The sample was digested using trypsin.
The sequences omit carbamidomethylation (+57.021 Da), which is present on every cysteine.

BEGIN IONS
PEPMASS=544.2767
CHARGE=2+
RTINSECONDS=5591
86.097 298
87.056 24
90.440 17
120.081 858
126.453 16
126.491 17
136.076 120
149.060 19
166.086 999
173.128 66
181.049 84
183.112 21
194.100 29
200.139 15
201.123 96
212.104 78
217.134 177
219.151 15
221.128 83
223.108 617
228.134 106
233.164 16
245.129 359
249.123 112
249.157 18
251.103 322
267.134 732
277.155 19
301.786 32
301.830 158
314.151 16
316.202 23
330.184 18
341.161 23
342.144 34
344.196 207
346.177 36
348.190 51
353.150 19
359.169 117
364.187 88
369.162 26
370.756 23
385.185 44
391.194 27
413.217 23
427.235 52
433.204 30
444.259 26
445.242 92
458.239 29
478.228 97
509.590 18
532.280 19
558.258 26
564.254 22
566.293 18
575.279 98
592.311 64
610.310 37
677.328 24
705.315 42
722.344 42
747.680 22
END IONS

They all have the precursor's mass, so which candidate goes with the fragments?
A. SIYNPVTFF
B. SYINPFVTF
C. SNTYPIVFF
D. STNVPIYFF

Selected: B, SYINPFVTF. b and y ions that find a matching peak: 5 for A, 7 for B, 1 for C and 1 for D.

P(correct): 99%
Ion assignments:
86.097 immonium L/I
87.056 immonium N
120.081 immonium F
136.076 immonium Y
166.086 y1
173.128 int VT-CO
183.112 int VT-H2O
200.139 int IN-CO
201.123 int VT
212.104 int NP
217.134 int PF-CO
223.108 a2
228.134 int IN
245.129 int PF
249.123 y2-H2O
251.103 b2
267.134 y2
277.155 int YI
344.196 int PFV
346.177 b3-H2O
348.190 y3-H2O
359.169 int NPF
364.187 b3
391.194 int YIN
445.242 int PFVT
458.239 int NPFV
478.228 b4
558.258 b5-NH3
575.279 b5
592.311 y5-H2O
705.315 b6-NH3
722.344 b6